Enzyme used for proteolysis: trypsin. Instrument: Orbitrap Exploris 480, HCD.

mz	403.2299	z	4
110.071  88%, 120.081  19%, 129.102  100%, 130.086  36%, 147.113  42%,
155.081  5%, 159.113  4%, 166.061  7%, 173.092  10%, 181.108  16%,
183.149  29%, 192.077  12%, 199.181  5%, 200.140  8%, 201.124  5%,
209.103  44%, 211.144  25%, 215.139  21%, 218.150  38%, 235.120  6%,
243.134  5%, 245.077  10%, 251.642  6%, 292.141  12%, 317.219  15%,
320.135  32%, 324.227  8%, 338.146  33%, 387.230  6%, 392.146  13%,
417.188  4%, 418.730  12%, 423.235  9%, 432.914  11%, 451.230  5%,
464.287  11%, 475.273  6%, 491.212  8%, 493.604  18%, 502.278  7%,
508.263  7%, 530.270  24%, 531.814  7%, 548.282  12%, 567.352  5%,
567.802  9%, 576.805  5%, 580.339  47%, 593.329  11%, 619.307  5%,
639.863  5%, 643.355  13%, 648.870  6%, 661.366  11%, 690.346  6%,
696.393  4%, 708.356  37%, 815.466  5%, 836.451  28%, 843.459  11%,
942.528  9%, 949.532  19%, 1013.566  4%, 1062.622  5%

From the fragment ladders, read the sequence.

From precursor m/z 403.2299 and charge 4+, the neutral mass comes to 1608.890 Da.

Stepping through the y ions from the C-terminus, beginning from water plus a proton (19.018):
y1 147.113: +128.095 = K
y2 218.150: +71.037 = A
y3 317.219: +99.069 = V
y4 464.287: +147.068 = F
y5 593.329: +129.042 = E
y6 708.356: +115.027 = D
y7 836.451: +128.095 = K
y8 949.532: +113.081 = L/I
y9 1062.622: +113.090 = L/I
Last y ion to whole peptide (MH+): 547.28 = a stretch that the mass alone does not identify

In the b series, reading runs from the N-terminus and begins at a proton (1.007):
b2 243.134: +242.127 = a gap consistent with E + L/I, or K + N
b4 451.230: +208.096 = a gap consistent with A + H
b5 548.282: +97.052 = P
b6 661.366: +113.084 = L/I

Combined: [242.127][208.096]PLLKDEFVAK. These steps give only the mass of each gap. L = Leu or Ile.

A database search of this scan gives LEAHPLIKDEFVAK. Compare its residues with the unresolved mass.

242.127: LE, 242.127 by calculation
208.096: AH, 208.096 by calculation
Peptide mass: 1608.888 Da (calculated).

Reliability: 0.99
Peaks accounted for:
110.07,imm H
120.08,imm F
129.10,y1-H2O
130.09,y1-NH3
147.11,y1
159.11,y3²⁺
181.11,int. AH-CO
183.15,int. PL-CO
200.14,y2-H2O
201.12,y2-NH3
209.10,int. AH
211.14,int. PL
215.14,a2
218.15,y2
235.12,int. HP
243.13,b2
245.08,int. DE
317.22,y3
320.14,int. EAH-H2O
324.23,int. PLI
338.15,int. EAH
387.23,y10³⁺
392.15,int. DEF
418.73,y7²⁺
423.24,a4
432.91,y11³⁺
451.23,b4
464.29,y4
475.27,y8²⁺
491.21,int. DEFV
530.27,b5-H2O
531.81,y9²⁺
548.28,b5
567.35,int. PLIKD
580.34,y10²⁺
593.33,y5
639.86,y11-H2O²⁺
643.36,b6-H2O
648.87,y11²⁺
661.37,b6
690.35,y6-H2O
696.39,int. PLIKDE
708.36,y6
836.45,y7
949.53,y8
1062.62,y9